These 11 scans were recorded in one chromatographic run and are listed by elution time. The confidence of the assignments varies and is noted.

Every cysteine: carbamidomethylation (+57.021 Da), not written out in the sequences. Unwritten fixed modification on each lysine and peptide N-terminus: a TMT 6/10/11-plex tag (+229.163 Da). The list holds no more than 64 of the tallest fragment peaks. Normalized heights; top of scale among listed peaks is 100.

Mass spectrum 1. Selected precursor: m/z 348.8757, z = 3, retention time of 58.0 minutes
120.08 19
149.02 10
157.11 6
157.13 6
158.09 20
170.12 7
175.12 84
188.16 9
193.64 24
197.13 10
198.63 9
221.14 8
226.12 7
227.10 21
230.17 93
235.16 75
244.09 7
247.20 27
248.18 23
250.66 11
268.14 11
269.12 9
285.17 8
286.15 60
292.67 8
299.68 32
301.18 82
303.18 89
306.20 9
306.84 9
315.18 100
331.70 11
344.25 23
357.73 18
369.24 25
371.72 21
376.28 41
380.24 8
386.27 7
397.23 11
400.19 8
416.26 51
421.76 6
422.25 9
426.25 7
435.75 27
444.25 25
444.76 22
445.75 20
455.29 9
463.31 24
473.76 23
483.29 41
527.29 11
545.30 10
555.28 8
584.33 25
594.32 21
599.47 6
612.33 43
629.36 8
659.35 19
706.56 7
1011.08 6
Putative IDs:
1. GGREIQR 0.65
2. RGADLGAR 0.05
Assignments, taking the likeliest candidate: y1-H2O 157.11; y1-NH3 158.09; y1 175.12; cleaved tag 230.17; b3²⁺ 250.66; y2-H2O 285.17; y2-NH3 286.15; y2 303.18; b4²⁺ 315.18; b5²⁺ 371.72; y3 416.26; b6²⁺ 435.75; b3-NH3 483.29; y4-H2O 527.29; y4 545.30; b4-NH3 612.33; b4 629.36

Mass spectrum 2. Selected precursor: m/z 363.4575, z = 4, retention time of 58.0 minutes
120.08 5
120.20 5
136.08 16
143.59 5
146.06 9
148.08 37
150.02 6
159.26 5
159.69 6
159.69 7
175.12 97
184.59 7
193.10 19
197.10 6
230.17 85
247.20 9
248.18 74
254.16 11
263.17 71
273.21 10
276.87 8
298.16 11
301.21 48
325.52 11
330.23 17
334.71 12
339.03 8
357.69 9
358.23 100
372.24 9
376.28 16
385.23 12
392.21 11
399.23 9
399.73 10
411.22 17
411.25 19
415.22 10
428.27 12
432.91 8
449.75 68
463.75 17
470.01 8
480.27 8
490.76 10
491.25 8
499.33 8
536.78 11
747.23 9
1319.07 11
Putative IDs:
1. AGPGREEPPRR 0.95
Chemical formula: C58[13C]4H104N21[15N]O18
Cleavages seen: 7 of 10
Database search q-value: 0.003
Assignments: y1 175.12; cleaved tag 230.17; PR internal 254.16; y4²⁺ 263.17; a1 273.21; b1 301.21; a2 330.23; b5²⁺ 334.71; b2 358.23; y6²⁺ 392.21; b6²⁺ 399.23; y3-NH3 411.25; y3 428.27; b7²⁺ 463.75

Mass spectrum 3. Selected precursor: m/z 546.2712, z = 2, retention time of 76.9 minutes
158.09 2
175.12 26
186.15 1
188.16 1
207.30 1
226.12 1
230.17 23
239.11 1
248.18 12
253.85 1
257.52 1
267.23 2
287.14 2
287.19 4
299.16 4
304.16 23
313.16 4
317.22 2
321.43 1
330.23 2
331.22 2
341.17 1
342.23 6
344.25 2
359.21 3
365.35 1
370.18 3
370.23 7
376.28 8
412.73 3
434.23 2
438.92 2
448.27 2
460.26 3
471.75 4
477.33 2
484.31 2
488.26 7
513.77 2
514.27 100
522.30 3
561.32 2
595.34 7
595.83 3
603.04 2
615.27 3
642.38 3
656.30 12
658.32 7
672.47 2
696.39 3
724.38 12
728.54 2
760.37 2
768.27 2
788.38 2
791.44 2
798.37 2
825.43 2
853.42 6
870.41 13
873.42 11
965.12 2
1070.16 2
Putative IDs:
1. GM[+15.9949]PQEER 0.30
Assignments: y1-NH3 158.09; y1 175.12; cleaved tag 230.17; y2-NH3 287.14; b1 287.19; y2 304.16; b2-CH4SO 370.23; b2 434.23; parent-CH4SO²⁺ 514.27; b4-CH4SO 595.34; y5 658.32; b5-CH4SO 724.38; b5 788.38; b6-CH4SO 853.42

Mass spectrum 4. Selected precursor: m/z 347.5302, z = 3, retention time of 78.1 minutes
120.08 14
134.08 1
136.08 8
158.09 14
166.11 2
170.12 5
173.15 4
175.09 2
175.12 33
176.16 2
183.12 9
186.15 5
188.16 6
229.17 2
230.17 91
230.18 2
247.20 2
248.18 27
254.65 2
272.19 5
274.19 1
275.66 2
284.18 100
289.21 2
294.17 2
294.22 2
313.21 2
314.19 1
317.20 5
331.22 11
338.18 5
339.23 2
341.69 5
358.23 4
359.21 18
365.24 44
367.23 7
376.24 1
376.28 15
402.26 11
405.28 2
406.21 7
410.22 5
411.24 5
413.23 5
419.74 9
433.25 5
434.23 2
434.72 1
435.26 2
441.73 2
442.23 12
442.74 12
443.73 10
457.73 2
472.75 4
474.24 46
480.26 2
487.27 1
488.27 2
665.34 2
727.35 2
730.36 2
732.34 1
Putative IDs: unassigned

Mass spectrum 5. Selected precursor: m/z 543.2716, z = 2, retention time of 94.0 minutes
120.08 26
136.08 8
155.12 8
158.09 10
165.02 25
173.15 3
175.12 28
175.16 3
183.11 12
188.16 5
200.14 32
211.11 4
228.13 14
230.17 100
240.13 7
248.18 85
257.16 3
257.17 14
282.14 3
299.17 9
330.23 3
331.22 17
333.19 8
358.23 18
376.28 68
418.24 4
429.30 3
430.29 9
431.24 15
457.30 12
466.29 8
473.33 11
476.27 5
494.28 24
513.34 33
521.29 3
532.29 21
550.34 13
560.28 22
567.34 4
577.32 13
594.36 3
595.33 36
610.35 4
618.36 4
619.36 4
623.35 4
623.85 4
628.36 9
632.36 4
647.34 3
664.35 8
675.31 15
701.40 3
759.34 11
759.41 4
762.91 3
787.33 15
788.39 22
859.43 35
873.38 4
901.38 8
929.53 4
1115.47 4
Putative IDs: no confident match

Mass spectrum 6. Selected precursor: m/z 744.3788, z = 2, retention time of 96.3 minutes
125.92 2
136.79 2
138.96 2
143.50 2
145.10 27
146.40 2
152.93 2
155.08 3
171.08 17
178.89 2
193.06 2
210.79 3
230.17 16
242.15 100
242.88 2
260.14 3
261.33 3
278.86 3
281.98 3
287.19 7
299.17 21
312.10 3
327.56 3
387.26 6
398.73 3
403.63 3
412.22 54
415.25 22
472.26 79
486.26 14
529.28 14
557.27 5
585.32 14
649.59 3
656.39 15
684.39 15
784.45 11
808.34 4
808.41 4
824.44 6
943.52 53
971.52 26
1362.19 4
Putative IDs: unassigned

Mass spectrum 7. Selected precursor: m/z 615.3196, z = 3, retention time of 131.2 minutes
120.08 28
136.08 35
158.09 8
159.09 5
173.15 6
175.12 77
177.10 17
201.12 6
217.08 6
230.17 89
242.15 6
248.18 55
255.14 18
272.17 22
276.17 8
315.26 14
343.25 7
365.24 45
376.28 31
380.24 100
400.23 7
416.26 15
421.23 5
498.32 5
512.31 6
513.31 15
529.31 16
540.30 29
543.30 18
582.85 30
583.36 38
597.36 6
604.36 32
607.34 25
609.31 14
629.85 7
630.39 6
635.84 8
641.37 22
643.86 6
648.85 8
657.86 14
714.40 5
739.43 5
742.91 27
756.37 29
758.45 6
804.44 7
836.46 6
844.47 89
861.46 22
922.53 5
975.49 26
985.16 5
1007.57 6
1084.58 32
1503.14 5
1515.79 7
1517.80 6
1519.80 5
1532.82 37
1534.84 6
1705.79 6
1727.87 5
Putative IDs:
1. FYTDLNGYQIQPR 0.90
Chemical formula: C82[13C]4H127N20[15N]O24
Cleavages seen: 10 of 12
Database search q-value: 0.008
Assignments: imm F 120.08; imm Y 136.08; y1-NH3 158.09; y1 175.12; cleaved tag 230.17; y2-NH3 255.14; y2 272.17; y3 400.23; a2 512.31; y4 513.31; b2 540.30; y5 641.37; b4 756.37; y6 804.44; y7 861.46; y8 975.49
Apparently also in the isolation window: GKDYYQTLGLAR [z=3] - y4 416.26; y6 630.39; y7 758.45; y9 1084.58

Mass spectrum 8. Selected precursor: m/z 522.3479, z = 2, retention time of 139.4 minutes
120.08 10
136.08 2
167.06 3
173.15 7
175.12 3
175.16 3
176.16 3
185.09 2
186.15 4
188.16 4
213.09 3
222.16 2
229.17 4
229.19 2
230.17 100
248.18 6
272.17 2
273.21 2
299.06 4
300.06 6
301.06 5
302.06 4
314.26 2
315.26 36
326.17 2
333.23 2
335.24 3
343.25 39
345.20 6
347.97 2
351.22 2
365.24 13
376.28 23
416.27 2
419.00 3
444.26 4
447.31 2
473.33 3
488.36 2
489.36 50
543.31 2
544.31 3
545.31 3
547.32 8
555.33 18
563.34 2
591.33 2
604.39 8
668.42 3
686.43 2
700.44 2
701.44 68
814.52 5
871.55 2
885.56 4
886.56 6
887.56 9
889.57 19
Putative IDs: no peptide assigned

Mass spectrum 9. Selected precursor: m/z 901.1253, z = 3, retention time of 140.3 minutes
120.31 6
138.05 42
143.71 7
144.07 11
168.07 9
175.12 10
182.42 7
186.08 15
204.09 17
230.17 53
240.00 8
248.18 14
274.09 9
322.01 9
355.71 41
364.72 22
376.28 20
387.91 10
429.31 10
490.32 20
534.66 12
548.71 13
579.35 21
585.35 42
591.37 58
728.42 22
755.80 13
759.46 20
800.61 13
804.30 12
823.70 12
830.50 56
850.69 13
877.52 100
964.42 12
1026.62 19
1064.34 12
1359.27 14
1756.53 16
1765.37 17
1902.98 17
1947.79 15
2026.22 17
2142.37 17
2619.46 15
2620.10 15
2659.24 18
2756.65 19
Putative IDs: unassigned

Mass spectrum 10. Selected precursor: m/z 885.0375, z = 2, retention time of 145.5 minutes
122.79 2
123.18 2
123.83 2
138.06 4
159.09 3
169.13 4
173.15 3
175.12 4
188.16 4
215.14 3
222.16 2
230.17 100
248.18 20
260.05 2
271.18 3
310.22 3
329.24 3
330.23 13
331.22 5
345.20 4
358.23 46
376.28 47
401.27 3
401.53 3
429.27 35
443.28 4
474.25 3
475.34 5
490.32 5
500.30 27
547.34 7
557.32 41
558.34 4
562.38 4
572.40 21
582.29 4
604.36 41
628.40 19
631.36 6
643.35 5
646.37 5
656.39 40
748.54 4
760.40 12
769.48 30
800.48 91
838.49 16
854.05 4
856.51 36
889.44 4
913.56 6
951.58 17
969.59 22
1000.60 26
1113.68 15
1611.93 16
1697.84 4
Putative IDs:
1. QAAGVISLPVGGNK 0.99
Chemical formula: C73[13C]8H139N19[15N]2O22
Cleavages seen: 12 of 13
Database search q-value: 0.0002
Assignments: cleaved tag 230.17; a1 330.23; b1 358.23; y1 376.28; a2 401.27; b2 429.27; y2 490.32; b3 500.30; y3 547.34; b4 557.32; y4 604.36; a5 628.40; b5 656.39; b6 769.48; y6 800.48; b7-H2O 838.49; b7 856.51; y7 913.56; b8-H2O 951.58; b8 969.59; y8 1000.60; y9 1113.68

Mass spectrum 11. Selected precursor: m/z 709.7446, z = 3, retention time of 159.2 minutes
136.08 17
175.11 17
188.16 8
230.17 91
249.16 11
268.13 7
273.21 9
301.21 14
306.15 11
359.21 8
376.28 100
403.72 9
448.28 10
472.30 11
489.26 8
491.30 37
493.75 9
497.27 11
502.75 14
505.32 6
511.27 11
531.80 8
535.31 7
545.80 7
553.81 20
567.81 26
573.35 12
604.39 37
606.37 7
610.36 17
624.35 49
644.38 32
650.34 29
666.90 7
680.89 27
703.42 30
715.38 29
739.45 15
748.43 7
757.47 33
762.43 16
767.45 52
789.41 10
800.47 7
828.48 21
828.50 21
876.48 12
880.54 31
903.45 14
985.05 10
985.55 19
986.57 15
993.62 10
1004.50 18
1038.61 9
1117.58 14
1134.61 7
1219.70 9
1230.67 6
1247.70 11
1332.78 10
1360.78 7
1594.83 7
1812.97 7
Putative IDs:
1. AFSDRNTLIIYLDK 0.99
Chemical formula: C92[13C]8H161N21[15N]2O27
Cleavages seen: 12 of 13
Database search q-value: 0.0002
Assignments: imm Y 136.08; cleaved tag 230.17; a1 273.21; b1 301.21; y1 376.28; b5²⁺ 403.72; b2 448.28; y2 491.30; b7-NH3²⁺ 502.75; b7²⁺ 511.27; b3 535.31; b8²⁺ 567.81; y3 604.39; b9²⁺ 624.35; b4 650.34; b10²⁺ 680.89; y10²⁺ 739.45; b11²⁺ 762.43; y4 767.45; b5-NH3 789.41; b13²⁺ 876.48; y5 880.54; b6-NH3 903.45; y6 993.62; b7-NH3 1004.50; b8-NH3 1117.58; b8 1134.61; a9 1219.70; b9-NH3 1230.67; b9 1247.70; a10 1332.78; b10 1360.78

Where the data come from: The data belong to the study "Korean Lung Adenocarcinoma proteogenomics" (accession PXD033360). Source organism: Homo sapiens. The sample: material: lung tissue; clinical group: never-smoker lung adenocarcinoma without EGFR or ALK alteration; extract: tryptic peptides, high-pH reversed-phase fraction, global proteome; fraction: 16. enzyme=trypsin. Instrument and fragmentation method: Q Exactive, HCD.